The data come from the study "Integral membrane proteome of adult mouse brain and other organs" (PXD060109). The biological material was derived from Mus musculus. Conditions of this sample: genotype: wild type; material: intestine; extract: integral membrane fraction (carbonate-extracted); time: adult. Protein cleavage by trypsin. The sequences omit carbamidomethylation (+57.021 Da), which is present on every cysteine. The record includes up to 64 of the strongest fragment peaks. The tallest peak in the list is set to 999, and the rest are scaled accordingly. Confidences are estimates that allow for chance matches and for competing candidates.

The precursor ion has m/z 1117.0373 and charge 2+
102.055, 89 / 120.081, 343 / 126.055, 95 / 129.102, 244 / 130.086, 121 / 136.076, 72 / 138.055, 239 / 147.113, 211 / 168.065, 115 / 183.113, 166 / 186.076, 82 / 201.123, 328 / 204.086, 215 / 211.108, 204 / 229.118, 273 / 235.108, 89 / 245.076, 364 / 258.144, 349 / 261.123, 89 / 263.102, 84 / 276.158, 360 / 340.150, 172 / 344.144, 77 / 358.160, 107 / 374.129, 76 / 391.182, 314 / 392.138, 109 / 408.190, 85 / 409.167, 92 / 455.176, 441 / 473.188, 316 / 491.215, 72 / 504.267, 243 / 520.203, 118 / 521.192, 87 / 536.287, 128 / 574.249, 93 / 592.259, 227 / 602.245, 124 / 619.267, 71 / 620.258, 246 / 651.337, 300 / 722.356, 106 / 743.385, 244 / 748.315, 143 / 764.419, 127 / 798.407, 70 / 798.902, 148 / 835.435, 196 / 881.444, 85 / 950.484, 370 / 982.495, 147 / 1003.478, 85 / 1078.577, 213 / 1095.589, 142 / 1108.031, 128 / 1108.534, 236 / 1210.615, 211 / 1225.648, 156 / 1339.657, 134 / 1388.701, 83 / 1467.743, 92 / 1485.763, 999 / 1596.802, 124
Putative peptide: EVEDFQPYFKGEIFLDEK [99%]
Modifications: none | Chemical formula: C105H149N21O33 | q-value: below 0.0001 | Protein: Peroxiredoxin-like 2A (Prxl2a, Q9CYH2) | Position in protein: 109-126 | Protein's organism: Mus musculus
What each peak is: 1485.763 (y12) | 455.176 (b4-H2O) | 950.484 (y8) | 245.076 (ED internal) | 276.158 (y2) | 258.144 (y2-H2O) | 120.081 (F immonium) | 201.123 (a2) | 473.188 (b4) | 391.182 (y3) | 651.337 (y5) | 229.118 (b2) | 620.258 (b5) | 743.385 (y12²⁺) | 129.102 (y1-H2O) | 504.267 (y4) | 1108.534 (precursor-NH3²⁺) | 592.259 (a5) | 1078.577 (y9) | 147.113 (y1) | 211.108 (b2-H2O) | 340.150 (b3-H2O) | 1225.648 (y10) | 798.902 (y13-NH3²⁺) | 748.315 (b6) | 536.287 (PYFK internal) | 1108.031 (precursor-H2O²⁺) | 764.419 (y6) | 1596.802 (y13-NH3) | 602.245 (b5-H2O) | 130.086 (y1-NH3) | 520.203 (EDFQ internal) | 358.160 (b3) | 722.356 (PYFKGE internal) | 1467.743 (y12-H2O) | 235.108 (DF-CO internal) | 261.123 (PY internal) | 102.055 (a1) | 408.190 (PYF internal) | 263.102 (DF internal) | 1388.701 (y11) | 344.144 (VED internal) | 136.076 (Y immonium) | 491.215 (VEDF internal) | 798.407 (y13-H2O²⁺)